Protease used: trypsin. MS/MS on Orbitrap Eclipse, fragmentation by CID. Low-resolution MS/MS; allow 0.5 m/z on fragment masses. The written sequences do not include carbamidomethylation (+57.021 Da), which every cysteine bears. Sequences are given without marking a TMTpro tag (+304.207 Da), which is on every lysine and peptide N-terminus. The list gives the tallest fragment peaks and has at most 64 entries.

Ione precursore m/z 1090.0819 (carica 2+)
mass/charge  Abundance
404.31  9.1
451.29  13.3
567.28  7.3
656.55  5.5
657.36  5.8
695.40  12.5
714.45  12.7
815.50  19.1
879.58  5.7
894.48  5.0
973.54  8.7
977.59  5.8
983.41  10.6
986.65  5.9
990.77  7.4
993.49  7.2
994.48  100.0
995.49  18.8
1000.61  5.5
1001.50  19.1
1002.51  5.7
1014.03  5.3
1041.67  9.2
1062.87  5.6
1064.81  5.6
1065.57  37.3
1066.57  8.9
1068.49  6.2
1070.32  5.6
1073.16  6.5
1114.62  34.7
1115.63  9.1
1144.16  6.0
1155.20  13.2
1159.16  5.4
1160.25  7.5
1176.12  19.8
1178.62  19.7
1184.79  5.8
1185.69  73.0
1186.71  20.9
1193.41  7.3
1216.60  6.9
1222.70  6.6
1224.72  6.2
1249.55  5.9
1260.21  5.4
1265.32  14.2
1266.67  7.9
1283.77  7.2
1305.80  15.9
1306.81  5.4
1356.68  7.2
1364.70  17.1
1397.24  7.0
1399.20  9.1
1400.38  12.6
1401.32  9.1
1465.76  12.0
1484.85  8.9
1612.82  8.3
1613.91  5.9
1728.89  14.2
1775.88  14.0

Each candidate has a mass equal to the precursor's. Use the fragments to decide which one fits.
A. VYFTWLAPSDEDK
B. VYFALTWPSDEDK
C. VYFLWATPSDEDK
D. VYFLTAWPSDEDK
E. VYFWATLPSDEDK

Choice A (VYFTWLAPSDEDK). b and y ions with a match: 18 for A, 13 for B, 14 for C, 13 for D and 13 for E.

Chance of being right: 0.99
Fragment assignments: b(1) at 404.31, y(1) at 451.29, b(2) at 567.28, y(3) at 695.40, b(3) at 714.45, b(4) at 815.50, a(5) at 973.54, y(6)-NH3 at 977.59, b(5)-H2O at 983.41, y(6) at 994.48, y(6) M+1 at 995.49, b(5) at 1001.50, b(5) M+1 at 1002.51, y(7) at 1065.57, y(7) M+1 at 1066.57, b(6) at 1114.62, b(6) M+1 at 1115.63, y(8) at 1178.62, b(7) at 1185.69, b(7) M+1 at 1186.71, y(9) at 1364.70, y(10) at 1465.76, b(10) at 1484.85, y(11) at 1612.82, b(12) at 1728.89, y(12) at 1775.88